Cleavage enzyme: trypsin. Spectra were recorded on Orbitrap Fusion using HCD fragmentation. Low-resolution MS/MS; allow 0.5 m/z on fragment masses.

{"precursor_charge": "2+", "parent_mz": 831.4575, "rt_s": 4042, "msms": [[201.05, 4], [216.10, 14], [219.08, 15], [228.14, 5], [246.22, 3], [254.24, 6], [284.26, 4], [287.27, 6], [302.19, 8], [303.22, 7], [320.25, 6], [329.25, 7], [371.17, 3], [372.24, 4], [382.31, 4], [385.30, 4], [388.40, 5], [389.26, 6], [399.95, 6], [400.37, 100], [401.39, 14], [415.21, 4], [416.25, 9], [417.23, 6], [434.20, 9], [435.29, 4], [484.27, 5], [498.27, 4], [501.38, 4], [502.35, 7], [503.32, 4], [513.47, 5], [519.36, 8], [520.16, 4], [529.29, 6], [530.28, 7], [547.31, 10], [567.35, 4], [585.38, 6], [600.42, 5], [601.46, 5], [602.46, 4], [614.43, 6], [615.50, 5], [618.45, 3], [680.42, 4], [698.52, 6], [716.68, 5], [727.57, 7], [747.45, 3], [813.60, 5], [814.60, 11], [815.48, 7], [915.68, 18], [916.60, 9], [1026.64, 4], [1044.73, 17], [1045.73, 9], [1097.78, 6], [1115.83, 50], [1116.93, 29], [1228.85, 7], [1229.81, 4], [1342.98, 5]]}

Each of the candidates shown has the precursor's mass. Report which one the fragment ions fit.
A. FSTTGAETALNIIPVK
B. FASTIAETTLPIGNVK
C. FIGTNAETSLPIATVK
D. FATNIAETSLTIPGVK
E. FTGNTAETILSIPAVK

Option: D; peptide: FATNIAETSLTIPGVK. In terms of matched b and y ions, the counts are 3 for A, 5 for B, 3 for C, 18 for D and 3 for E.

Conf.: 0.99
Peak identities: 219.08 -> b2, 246.22 -> y2, 302.19 -> b3-H2O, 320.25 -> b3, 382.31 -> y4-H2O, 400.37 -> y4, 401.39 -> y4 M+1, 416.25 -> b4-H2O, 434.20 -> b4, 513.47 -> y5, 519.36 -> a5, 529.29 -> b5-H2O, 530.28 -> b5-NH3, 547.31 -> b5, 600.42 -> b6-H2O, 614.43 -> y6, 618.45 -> b6, 727.57 -> y7, 747.45 -> b7, 814.60 -> y8, 815.48 -> y8 M+1, 915.68 -> y9, 916.60 -> y9 M+1, 1026.64 -> y10-H2O, 1044.73 -> y10, 1045.73 -> y10 M+1, 1097.78 -> y11-H2O, 1115.83 -> y11, 1116.93 -> y11 M+1, 1228.85 -> y12, 1229.81 -> y12 M+1